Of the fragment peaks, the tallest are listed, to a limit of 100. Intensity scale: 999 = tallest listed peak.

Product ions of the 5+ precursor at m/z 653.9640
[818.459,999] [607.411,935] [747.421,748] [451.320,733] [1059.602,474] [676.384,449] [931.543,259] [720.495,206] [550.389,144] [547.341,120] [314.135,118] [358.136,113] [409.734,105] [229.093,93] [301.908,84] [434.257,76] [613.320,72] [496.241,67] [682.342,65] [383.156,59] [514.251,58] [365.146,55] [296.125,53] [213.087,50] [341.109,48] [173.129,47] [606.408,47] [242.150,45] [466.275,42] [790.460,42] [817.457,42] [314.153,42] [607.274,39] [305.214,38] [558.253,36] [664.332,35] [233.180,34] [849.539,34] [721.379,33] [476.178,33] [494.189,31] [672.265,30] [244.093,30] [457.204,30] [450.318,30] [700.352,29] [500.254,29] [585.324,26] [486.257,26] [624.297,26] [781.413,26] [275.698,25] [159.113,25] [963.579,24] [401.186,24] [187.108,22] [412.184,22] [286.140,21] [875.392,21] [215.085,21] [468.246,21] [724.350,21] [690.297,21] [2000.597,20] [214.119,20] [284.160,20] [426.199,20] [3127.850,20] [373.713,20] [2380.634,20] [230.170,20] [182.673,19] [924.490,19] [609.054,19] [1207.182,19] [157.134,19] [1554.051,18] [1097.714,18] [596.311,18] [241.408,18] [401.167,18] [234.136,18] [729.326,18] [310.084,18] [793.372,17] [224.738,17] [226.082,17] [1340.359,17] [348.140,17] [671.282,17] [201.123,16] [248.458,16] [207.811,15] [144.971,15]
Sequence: [+304.2071]-ELEAAIQPDTSLVSVMTVNNEIGVK[+304.2071] 99%
PTMs: a TMTpro tag on the N-terminus and a TMTpro tag on K25
Calculated mass: 3264.7772 Da
Error: +2.0 ppm
Matched intensity: 77%
Bonds covered: 13 of 24
Precursor neutral mass: 3264.784 Da
Order not fixed by the main ion series: P8-N19
What each peak is:
818.459	b5+
607.411	y3+
747.421	b4+
451.320	y1+
1059.602	b7+
676.384	b3+
931.543	b6+
720.495	y4+
550.389	y2+
547.341	b2+
314.135	internal-PDT
358.136	internal-NNE
229.093	internal-NN
434.257	b1+
613.320	internal-PDTSLV
514.251	internal-PDTSL
296.125	internal-PDT-H2O
213.087	internal-PD
173.129	internal-SL-CO
242.150	internal-IQ
790.460	a5+
305.214	cleaved tag
849.539	y5+
244.093	internal-NE
457.204	internal-VNNE
275.698	y2++
159.113	internal-VS-CO
963.579	y6+
187.108	internal-VS
214.119	internal-VN
401.167	internal-PDTS
226.082	internal-NE-H2O
201.123	internal-SL

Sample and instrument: The digest was prepared with trypsin. Run on Q Exactive HF-X.